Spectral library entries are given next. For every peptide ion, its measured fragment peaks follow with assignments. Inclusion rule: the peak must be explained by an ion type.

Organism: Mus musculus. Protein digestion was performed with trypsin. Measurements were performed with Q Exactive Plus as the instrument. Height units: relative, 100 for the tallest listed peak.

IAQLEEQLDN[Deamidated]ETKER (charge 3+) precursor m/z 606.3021
(157.133 m/z, 51) a2
(175.118 m/z, 48) y1
(185.128 m/z, 37) b2
(287.133 m/z, 7) y2-NH3
(304.161 m/z, 9) y2
(313.187 m/z, 34) b3
(389.190 m/z, 30) y6 2+
(503.245 m/z, 8) y8 2+
(533.307 m/z, 29) y4
(558.268 m/z, 20) y9-H2O 2+
(558.764 m/z, 27) y9-NH3 2+
(567.280 m/z, 8) y9 2+
(622.790 m/z, 23) y10-H2O 2+
(631.792 m/z, 17) y10 2+
(662.342 m/z, 48) y5
(696.319 m/z, 20) y11 2+
(752.858 m/z, 23) y12 2+
(777.370 m/z, 100) y6
(807.880 m/z, 16) y13-H2O 2+
(808.374 m/z, 21) y13-NH3 2+
(852.411 m/z, 8) y14 2+
(892.400 m/z, 97) y7
(1005.478 m/z, 37) y8
(1116.509 m/z, 17) y9-NH3
(1133.544 m/z, 21) y9
(1262.591 m/z, 17) y10
(1391.627 m/z, 19) y11
Assignment confidence: 0.99

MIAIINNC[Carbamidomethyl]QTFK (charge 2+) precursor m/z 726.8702
(157.133 m/z, 14) int. IA-CO
(185.128 m/z, 14) int. IA
(217.136 m/z, 100) a2
(245.131 m/z, 64) b2
(294.180 m/z, 3) y2
(298.212 m/z, 11) int. IAI
(316.168 m/z, 83) b3
(395.226 m/z, 10) y3
(401.257 m/z, 4) a4
(429.252 m/z, 14) b4
(683.319 m/z, 11) y5
(797.360 m/z, 14) y6
(894.375 m/z, 4) y7-NH3
(911.400 m/z, 60) y7
(1007.454 m/z, 5) y8-NH3
(1024.486 m/z, 68) y8
(1137.566 m/z, 22) y9
(1191.581 m/z, 8) y10-NH3
(1208.604 m/z, 48) y10
Assignment confidence: 0.99

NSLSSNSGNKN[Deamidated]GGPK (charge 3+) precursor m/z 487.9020
(115.050 m/z, 16) int. GG
(129.103 m/z, 28) y1-H2O
(130.087 m/z, 6) y1-NH3
(147.076 m/z, 12) int. SS-CO
(147.113 m/z, 13) y1
(157.061 m/z, 31) int. SS-H2O
(173.129 m/z, 30) int. SL-CO
(174.088 m/z, 45) a2
(175.072 m/z, 6) int. SS
(184.071 m/z, 7) b2-H2O
(185.057 m/z, 3) b2-NH3
(201.123 m/z, 13) int. SL
(202.082 m/z, 39) b2
(244.167 m/z, 11) y2
(289.115 m/z, 4) int. SSN
(297.155 m/z, 6) b3-H2O
(298.139 m/z, 5) b3-NH3
(315.166 m/z, 5) b3
(358.209 m/z, 53) y4
(430.217 m/z, 18) y9 2+
(473.236 m/z, 37) y5
(478.727 m/z, 6) y10-NH3 2+
(521.749 m/z, 5) y11-H2O 2+
(522.246 m/z, 7) y11-NH3 2+
(530.753 m/z, 45) y11 2+
(565.263 m/z, 14) y12-H2O 2+
(574.271 m/z, 100) y12 2+
(601.334 m/z, 4) y6
(622.303 m/z, 4) y13-NH3 2+
(630.813 m/z, 17) y13 2+
(674.326 m/z, 7) y14 2+
(715.379 m/z, 4) y7
(772.398 m/z, 22) y8
(859.422 m/z, 16) y9
(956.434 m/z, 5) y10-NH3
(973.461 m/z, 5) y10
(1060.488 m/z, 4) y11
(1147.529 m/z, 6) y12
Assignment confidence: 0.99

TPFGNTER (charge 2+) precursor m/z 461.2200
(70.066 m/z, 98) imm(P)
(74.060 m/z, 32) a1
(84.045 m/z, 28) imm(E-H2O)
(87.055 m/z, 5) imm(N)
(102.055 m/z, 36) imm(E)
(112.087 m/z, 8) imm(R-NH3)
(120.081 m/z, 51) imm(F)
(158.092 m/z, 8) y1-NH3
(171.112 m/z, 30) a2
(175.118 m/z, 100) y1
(199.107 m/z, 15) b2
(287.133 m/z, 13) y2-NH3
(304.161 m/z, 27) y2
(410.700 m/z, 44) y7 2+
(519.251 m/z, 8) y4
(576.271 m/z, 56) y5
(723.339 m/z, 61) y6
(820.388 m/z, 6) y7
Assignment confidence: 0.90